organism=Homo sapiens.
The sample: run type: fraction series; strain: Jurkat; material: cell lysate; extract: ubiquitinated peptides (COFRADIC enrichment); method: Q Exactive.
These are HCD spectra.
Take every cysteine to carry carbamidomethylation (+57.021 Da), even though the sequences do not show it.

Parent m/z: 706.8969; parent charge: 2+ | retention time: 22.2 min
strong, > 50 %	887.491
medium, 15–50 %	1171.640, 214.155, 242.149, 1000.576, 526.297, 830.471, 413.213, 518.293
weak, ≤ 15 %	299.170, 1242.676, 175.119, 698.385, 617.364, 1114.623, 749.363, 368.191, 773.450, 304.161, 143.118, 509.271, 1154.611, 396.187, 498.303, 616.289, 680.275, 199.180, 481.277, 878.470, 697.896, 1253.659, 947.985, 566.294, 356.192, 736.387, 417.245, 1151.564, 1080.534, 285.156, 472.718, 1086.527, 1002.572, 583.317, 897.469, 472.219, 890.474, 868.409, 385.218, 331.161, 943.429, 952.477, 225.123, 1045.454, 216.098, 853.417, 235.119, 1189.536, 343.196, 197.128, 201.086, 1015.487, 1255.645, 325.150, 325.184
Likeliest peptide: [Acetyl]-KAGNLGGGVVTIER
How sure: 0.99
Alternative assignments: none
Formula: C60H105N19O20 | Calculated monoisotopic mass: 1411.7783 Da | Cleavages seen: 12 of 13 | Protein: Large ribosomal subunit protein eL22 (RPL22, P35268) | Position in protein: 52-65 | Taxon: Homo sapiens | Neutral mass: 1411.779 Da
Fragment assignments:
143.118 a(1)+
175.119 y(1)+
214.155 a(2)+
225.123 b(2)-NH3+
242.149 b(2)+
285.156 int(GNL)
299.170 b(3)+
304.161 y(2)+
356.192 int(AGNL)
385.218 a(4)+
396.187 b(4)-NH3+
413.213 b(4)+
417.245 y(3)+
498.303 a(5)+
509.271 b(5)-NH3+
518.293 y(4)+
526.297 b(5)+
566.294 b(6)-NH3+
583.317 b(6)+
617.364 y(5)+
697.896 prec-H2O++
698.385 prec-NH3++
773.450 y(7)+
830.471 y(8)+
878.470 b(10)-NH3+
887.491 y(9)+
1000.576 y(10)+
1114.623 y(11)+
1154.611 y(12)-NH3+
1171.640 y(12)+
1242.676 y(13)+